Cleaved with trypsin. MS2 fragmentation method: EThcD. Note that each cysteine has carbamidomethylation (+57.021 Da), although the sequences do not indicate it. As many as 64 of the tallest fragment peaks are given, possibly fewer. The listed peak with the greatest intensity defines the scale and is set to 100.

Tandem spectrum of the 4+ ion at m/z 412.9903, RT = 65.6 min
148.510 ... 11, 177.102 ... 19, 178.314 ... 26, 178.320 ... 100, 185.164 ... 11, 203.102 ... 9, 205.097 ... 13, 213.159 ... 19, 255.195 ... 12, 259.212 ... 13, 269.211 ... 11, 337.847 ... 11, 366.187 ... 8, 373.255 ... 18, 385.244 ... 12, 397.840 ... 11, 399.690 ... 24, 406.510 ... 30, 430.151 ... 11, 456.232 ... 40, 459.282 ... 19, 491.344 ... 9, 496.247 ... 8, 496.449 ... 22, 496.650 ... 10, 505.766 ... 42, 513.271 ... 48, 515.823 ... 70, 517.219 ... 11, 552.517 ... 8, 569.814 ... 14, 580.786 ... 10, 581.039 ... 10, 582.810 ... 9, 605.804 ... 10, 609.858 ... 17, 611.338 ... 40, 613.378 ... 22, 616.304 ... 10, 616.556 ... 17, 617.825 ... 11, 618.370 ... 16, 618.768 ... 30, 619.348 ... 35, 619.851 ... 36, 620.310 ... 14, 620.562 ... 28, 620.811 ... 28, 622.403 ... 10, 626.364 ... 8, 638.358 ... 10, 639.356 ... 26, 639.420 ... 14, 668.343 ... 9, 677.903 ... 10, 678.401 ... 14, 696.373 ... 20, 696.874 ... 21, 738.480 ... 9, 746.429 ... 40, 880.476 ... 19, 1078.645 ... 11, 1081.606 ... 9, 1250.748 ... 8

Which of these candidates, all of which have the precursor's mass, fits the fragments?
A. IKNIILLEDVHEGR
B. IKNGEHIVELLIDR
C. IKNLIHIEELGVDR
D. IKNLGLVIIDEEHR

D, i.e. IKNLGLVIIDEEHR. b, y, c and z ion matches: 6 for A, 6 for B, 6 for C and 14 for D.

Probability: 99%
Peak identities:
- y8²⁺, 505.766
- y7²⁺, 456.232
- c13²⁺, 746.429
- z11²⁺, 639.356
- y6²⁺, 399.690
- c11²⁺, 613.378
- z12²⁺ iso1, 696.874
- z12²⁺, 696.373
- c3, 373.255
- b6, 639.420
- c12²⁺ iso1, 678.401
- c2, 259.212
- y11-H2O²⁺, 638.358
- c12²⁺, 677.903
- b7, 738.480
- z10²⁺, 582.810
- c9²⁺, 491.344